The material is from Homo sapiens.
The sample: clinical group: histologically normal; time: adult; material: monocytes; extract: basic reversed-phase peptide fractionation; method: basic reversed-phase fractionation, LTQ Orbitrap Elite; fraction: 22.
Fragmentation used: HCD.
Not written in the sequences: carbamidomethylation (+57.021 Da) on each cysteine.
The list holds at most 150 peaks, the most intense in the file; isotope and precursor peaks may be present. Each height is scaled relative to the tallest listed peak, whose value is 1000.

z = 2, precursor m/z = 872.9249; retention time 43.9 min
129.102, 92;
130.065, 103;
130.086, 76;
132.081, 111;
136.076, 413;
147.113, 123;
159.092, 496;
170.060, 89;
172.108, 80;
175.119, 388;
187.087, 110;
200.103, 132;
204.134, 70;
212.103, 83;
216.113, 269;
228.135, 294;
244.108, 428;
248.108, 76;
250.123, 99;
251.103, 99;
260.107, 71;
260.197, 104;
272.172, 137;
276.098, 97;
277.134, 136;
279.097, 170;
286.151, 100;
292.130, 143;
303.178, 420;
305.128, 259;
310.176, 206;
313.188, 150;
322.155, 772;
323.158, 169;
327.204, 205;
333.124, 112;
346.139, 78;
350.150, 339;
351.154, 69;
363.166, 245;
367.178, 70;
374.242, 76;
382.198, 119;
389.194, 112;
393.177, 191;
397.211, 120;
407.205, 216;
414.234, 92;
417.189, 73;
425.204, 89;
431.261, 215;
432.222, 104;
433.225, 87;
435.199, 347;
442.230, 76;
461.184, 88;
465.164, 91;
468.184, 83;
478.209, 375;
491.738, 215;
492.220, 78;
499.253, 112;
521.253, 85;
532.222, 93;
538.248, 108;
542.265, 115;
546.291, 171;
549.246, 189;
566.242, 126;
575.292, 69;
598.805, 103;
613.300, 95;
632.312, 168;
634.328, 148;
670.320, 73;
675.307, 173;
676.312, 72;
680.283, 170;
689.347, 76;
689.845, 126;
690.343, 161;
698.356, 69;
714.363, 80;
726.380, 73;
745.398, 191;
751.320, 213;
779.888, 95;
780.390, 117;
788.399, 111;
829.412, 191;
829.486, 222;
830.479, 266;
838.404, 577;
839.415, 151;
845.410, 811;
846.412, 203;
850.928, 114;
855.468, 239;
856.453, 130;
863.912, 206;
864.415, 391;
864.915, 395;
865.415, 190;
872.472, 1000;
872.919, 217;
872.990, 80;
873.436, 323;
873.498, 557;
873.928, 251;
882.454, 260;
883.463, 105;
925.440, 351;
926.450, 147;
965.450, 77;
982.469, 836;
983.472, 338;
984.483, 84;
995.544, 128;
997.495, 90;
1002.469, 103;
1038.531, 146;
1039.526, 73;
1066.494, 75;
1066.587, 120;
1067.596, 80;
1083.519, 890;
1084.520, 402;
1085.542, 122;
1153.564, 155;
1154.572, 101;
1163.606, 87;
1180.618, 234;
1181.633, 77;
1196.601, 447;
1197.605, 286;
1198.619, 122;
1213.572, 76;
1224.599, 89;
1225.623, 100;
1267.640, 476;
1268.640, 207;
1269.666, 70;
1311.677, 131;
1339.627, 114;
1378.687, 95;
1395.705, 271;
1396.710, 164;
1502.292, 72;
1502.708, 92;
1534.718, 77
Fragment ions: {"175.119": "y1 +R", "303.178": "y2 +Q", "432.222": "y3 +E", "675.307": "y5 +NE", "845.410": "y7 +GL", "982.469": "y8 +H", "491.738": "y8++", "1083.519": "y9 +T", "542.265": "y9++", "1196.601": "y10 +L", "598.805": "y10++", "1267.640": "y11 +A", "634.328": "y11++", "1395.705": "y12 +Q", "698.356": "y12++", "779.888": "y13++ +Y", "350.150": "b2 +WY", "478.209": "b3 +Q", "549.246": "b4 +A", "286.151": "y2-NH3", "965.450": "y8-NH3", "1066.494": "y9-NH3", "689.347": "y12-H2O++", "689.845": "y12-NH3++", "461.184": "b3-NH3", "532.222": "b4-NH3", "322.155": "a2", "521.253": "a4", "863.912": "precursor-H2O++", "864.415": "precursor-NH3++", "872.919": "precursor++", "172.108": "internal QA-CO", "200.103": "internal QA", "228.135": "internal LN", "292.130": "internal YQ", "313.188": "internal QAL", "363.166": "internal YQA", "414.234": "internal QALT", "136.076": "immonium Y", "159.092": "immonium W", "323.158": "a2 13C", "351.154": "b2 13C", "676.312": "y5 13C", "690.343": "y12-NH3++ 13C", "780.390": "y13++ 13C", "846.412": "y7 13C", "864.915": "precursor-NH3++ 13C", "865.415": "precursor-NH3++ 13C2", "983.472": "y8 13C", "984.483": "y8 13C2", "1084.520": "y9 13C", "1197.605": "y10 13C", "1268.640": "y11 13C", "1396.710": "y12 13C"}
What it could be:
* WYQALTHGLNEEQR | 0.99
PTMs: none
Measured neutral mass: 1743.835 Da
Order taken from the database: G8-L9, N10-E11